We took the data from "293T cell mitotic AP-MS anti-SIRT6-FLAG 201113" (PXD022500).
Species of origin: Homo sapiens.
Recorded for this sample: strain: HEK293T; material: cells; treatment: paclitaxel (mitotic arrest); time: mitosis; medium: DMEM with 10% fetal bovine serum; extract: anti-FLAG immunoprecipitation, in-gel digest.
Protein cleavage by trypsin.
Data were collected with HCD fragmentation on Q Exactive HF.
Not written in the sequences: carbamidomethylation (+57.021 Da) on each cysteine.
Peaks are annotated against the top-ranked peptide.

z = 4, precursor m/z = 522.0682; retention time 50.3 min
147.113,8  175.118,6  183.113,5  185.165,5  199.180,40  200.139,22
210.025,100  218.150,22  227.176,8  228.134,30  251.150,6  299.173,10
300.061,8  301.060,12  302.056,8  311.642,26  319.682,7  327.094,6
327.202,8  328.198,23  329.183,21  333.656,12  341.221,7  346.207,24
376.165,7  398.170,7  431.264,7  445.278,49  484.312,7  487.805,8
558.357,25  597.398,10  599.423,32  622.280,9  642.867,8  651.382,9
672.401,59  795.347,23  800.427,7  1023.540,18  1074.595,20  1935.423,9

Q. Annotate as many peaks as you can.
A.
- 147.11: y1 +K
- 218.15: y2 +A
- 346.21: y3 +Q
- 445.28: y4 +V
- 558.36: y5 +L
- 672.40: y6 +N
- 227.18: b2 +LI
- 484.31: b4 +KE
- 597.40: b5 +I
- 200.14: y2-H2O
- 329.18: y3-NH3
- 328.20: y6-NH3^2
- 199.18: a2
- 228.13: internal IN
- 299.17: internal IQG
- 327.20: internal NLV
- 341.22: internal INL

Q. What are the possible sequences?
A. LIKEIKNYIQGINLVQAK (almost certain)

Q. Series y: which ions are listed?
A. y1, y2, y3, y4, y5 and y6.

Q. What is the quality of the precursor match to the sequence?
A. The theoretical m/z is 522.0662, which gives an error of +3.8 ppm.